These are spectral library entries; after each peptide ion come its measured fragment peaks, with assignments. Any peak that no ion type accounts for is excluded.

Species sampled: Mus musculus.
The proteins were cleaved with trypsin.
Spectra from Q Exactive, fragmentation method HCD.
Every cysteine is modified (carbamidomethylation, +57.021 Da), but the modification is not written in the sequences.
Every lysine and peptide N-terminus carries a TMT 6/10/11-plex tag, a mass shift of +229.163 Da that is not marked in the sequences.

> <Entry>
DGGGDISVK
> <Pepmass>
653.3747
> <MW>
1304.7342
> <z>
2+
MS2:
<230.1702, 100.0> (tag ion)
<345.1969, 34.0> (b1)
<376.2755, 52.5> (y1)
<402.2189, 5.7> (b2)
<459.2410, 5.2> (b3)
<475.3447, 11.8> (y2)
<516.2612, 4.5> (b4)
<562.3758, 20.1> (y3)
<631.2880, 77.8> (b5)
<675.4596, 31.5> (y4)
<744.3724, 17.1> (b6)
<813.3925, 8.9> (b7-H2O)
<831.4051, 19.6> (b7)
<902.4768, 5.4> (a8)
<912.4612, 5.6> (b8-H2O)
<930.4729, 18.3> (b8)
<961.5501, 16.0> (y8)
Confidence in the match: very high, 99%

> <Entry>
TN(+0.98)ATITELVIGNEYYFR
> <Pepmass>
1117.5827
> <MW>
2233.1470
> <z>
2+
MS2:
<112.0872, 3.2> (R-NH3 immonium)
<120.0810, 10.2> (F immonium)
<136.0757, 13.4> (Y immonium)
<158.0924, 6.6> (y1-NH3)
<172.0716, 3.0> (int(GN))
<175.1190, 21.9> (y1)
<230.1702, 45.1> (tag ion)
<231.0974, 4.3> (int(TE))
<301.1147, 3.9> (int(GNE))
<303.2229, 11.4> (a1)
<305.1607, 7.7> (y2-NH3)
<322.1872, 5.0> (y2)
<331.2178, 17.8> (b1)
<344.1812, 3.4> (int(ITE))
<407.1558, 3.7> (int(NEY))
<428.2353, 3.3> (b2-H2O)
<446.2447, 100.0> (b2)
<468.2231, 5.5> (y3-NH3)
<485.2506, 4.2> (y3)
<489.2875, 5.5> (a3)
<517.2820, 28.7> (b3)
<590.3347, 10.9> (a4)
<600.3190, 12.5> (b4-H2O)
<618.3292, 41.3> (b4)
<648.3137, 17.5> (y4)
<703.4189, 6.1> (a5)
<713.4029, 5.9> (b5-H2O)
<731.4138, 17.2> (b5)
<814.4513, 7.5> (b6-H2O)
<832.4614, 7.1> (b6)
<933.5082, 3.2> (a7)
<943.4921, 6.3> (b7-H2O)
<948.4206, 10.5> (y7)
<961.5035, 20.4> (b7)
<1061.5049, 8.5> (y8)
<1074.5884, 13.5> (b8)
<1160.5688, 4.9> (y9)
<1173.6559, 6.8> (b9)
<1273.6576, 5.9> (y10)
<1274.6608, 6.3> (y10+i)
<1402.7003, 3.1> (y11)
<1403.7004, 3.4> (y11+i)
<1503.7507, 5.3> (y12)
<1504.7521, 9.0> (y12+i)
<1788.9225, 3.4> (y15)
<1789.9165, 4.6> (y15+i)
Confidence in the match: very high, 99%

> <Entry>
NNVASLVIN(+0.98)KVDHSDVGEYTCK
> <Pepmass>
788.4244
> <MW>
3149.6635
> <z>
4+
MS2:
<110.0718, 35.8> (H immonium)
<136.0760, 22.4> (Y immonium)
<225.0982, 8.9> (int(HS))
<230.1706, 99.5> (tag ion)
<253.0934, 9.7> (int(DH))
<268.6577, 7.1> (y2^2)
<340.1259, 12.3> (int(DHS))
<344.2142, 15.3> (b1)
<376.2762, 75.1> (y1)
<430.2610, 8.0> (a2)
<458.2570, 58.8> (b2)
<529.3310, 13.6> (a3)
<536.3075, 87.6> (y2)
<557.3252, 45.8> (b3)
<572.3618, 31.8> (int(N(+0.98)KV))
<628.3625, 41.8> (b4)
<637.3550, 100.0> (y3)
<687.3916, 28.5> (int(N(+0.98)KVD))
<689.3810, 28.6> (b15^3)
<697.3838, 62.9> (b5-H2O)
<715.3949, 76.8> (b5)
<756.9616, 18.8> (b10^2)
<800.4161, 40.2> (y4)
<800.4795, 16.3> (a6)
<806.4975, 13.3> (b11^2)
<810.4688, 20.5> (b6-H2O)
<828.4785, 65.0> (b6)
<864.0093, 26.6> (b12^2)
<927.5477, 49.0> (b7)
<929.4599, 10.6> (y5)
<932.5373, 6.5> (b13^2)
<986.4828, 47.7> (y6)
<998.5129, 6.5> (y13^2)
<1033.5625, 7.1> (b15^2)
<1040.6334, 13.4> (b8)
<1085.5502, 13.5> (y7)
<1155.6602, 17.1> (b9)
Confidence in the match: very high, 99%

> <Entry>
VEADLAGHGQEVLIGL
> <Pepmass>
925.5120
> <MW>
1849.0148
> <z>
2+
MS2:
<110.0717, 77.9> (H immonium)
<167.0928, 18.0> (int(GH-CO))
<186.0873, 10.5> (int(GQ))
<195.0877, 14.3> (int(GH))
<201.1236, 7.5> (int(DL-CO))
<229.1185, 16.8> (int(DL))
<230.1703, 66.2> (tag ion)
<242.1499, 20.8> (int(LAG))
<301.2438, 14.4> (a1)
<315.1299, 7.5> (int(GQE))
<323.1462, 5.6> (int(HGQ))
<329.2387, 15.1> (b1)
<371.1923, 11.0> (int(ADLA))
<452.1884, 6.7> (int(HGQE))
<458.2814, 16.9> (b2)
<511.7776, 36.0> (b8^2)
<529.3184, 7.4> (b3)
<540.2884, 46.6> (b9^2)
<595.3120, 11.8> (b10-H2O^2)
<604.3171, 74.1> (b10^2)
<644.3452, 78.8> (b4)
<659.8315, 18.4> (b11-H2O^2)
<660.3306, 20.4> (b11-NH3^2)
<668.8381, 100.0> (b11^2)
<718.3726, 26.8> (b12^2)
<757.4291, 30.3> (b5)
<828.4662, 41.7> (b6)
<885.4879, 69.8> (b7)
<994.5508, 6.1> (a8)
<1022.5476, 8.3> (b8)
Confidence in the match: very high, 99%

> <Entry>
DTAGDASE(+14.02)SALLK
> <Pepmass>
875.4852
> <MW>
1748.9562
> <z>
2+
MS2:
<230.1703, 100.0> (tag ion)
<345.1972, 45.1> (b1)
<376.2758, 77.7> (y1)
<418.2502, 14.1> (a2)
<446.2448, 25.2> (b2)
<489.2881, 6.0> (a3)
<489.3599, 28.8> (y2)
<517.2827, 17.7> (b3)
<574.3033, 12.4> (b4)
<602.4443, 17.6> (y3)
<671.3189, 4.6> (b5-H2O)
<673.4816, 9.1> (y4)
<689.3304, 71.0> (b5)
<760.3670, 14.0> (b6)
<760.5122, 14.9> (y5)
<829.3915, 6.4> (b7-H2O)
<847.3984, 15.0> (b7)
<866.4849, 5.0> (precursor-H2O^2)
<866.9819, 7.2> (precursor-H2O^2+i)
<903.5771, 4.9> (y6)
<972.4474, 5.2> (b8-H2O)
<990.4572, 6.7> (b8)
<990.6076, 7.8> (y7)
<1059.4773, 4.9> (b9-H2O)
<1061.6401, 16.8> (y8)
<1077.4926, 9.8> (b9)
<1130.5184, 5.3> (b10-H2O)
<1148.5277, 8.3> (b10)
<1261.6139, 11.1> (b11)
<1374.6940, 4.4> (b12)
<1405.7681, 5.8> (y12)
Confidence in the match: high, 90%